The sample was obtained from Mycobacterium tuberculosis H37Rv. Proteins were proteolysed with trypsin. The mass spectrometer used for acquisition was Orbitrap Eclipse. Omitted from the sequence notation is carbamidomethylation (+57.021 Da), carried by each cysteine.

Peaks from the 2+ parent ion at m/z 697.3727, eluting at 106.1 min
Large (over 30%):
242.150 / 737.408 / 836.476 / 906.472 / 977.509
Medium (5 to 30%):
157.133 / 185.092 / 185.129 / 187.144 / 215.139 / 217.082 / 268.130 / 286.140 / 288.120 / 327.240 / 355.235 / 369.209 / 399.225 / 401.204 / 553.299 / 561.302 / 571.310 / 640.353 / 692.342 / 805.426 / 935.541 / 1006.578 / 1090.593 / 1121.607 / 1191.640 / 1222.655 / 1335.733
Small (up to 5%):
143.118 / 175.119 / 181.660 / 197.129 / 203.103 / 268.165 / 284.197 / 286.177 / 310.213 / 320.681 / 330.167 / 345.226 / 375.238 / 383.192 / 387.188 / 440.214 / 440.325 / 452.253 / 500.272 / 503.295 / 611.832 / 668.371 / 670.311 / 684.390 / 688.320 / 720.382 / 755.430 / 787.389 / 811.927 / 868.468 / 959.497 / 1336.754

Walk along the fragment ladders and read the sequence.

The precursor ion at m/z 697.3727 carries charge 2+, so its neutral mass is 1392.731 Da.

Starting from water plus a proton (19.018), the y series reads from the C-terminus:
y1 175.119: +156.101 = R
y3 345.226: +170.107 = perhaps A + V, or G + L/I (order unknown)
y5 561.302: +216.076 = perhaps D + T, or E + S (order unknown)
y6 692.342: +131.040 = M
y7 805.426: +113.084 = L/I
y8 906.472: +101.046 = T
y9 977.509: +71.037 = A
y10 1090.593: +113.084 = L/I
y11 1191.640: +101.047 = T
How far from the last y ion to MH+? 202.10 = maybe T + T

These singly charged ions give only part of the sequence: [gap 202.10]TLATLM[gap 216.076][gap 170.107]R. Leu and Ile weigh the same, so both are written L.

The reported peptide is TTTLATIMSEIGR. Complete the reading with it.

- TT: calculated 202.095, observed 202.10
- SE: calculated 216.075, observed 216.076
- IG: calculated 170.106, observed 170.107
Calculated mass 1392.728 Da; observed 1392.731 Da.

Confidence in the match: secure, 99%
Marked peaks:
y1+: 175.119
b2-H2O+: 185.092
b2+: 203.103
int. TLA-H2O: 268.165
b3-H2O+: 286.140
int. TLA: 286.177
int. SEI: 330.167
y3+: 345.226
int. SEIG: 387.188
b4-H2O+: 399.225
y5+: 561.302
b6-H2O+: 571.310
b7-H2O+: 684.390
y6+: 692.342
y7+: 805.426
y8+: 906.472
y9-H2O+: 959.497
y9+: 977.509
y10+: 1090.593
y11+: 1191.640
Probably co-isolated: LAGLLSEALTDAVVPHQISR, charge 3, m/z 697.39; its peaks: b2+ 185.129, b3+ 242.150, b4+ 355.235, y3+ 375.238, y4+ 503.295, y5+ 640.353, y6+ 737.408, b8+ 755.430, y7+ 836.476, y8+ 935.541, y9+ 1006.578, y10+ 1121.607, y11+ 1222.655, y12+ 1335.733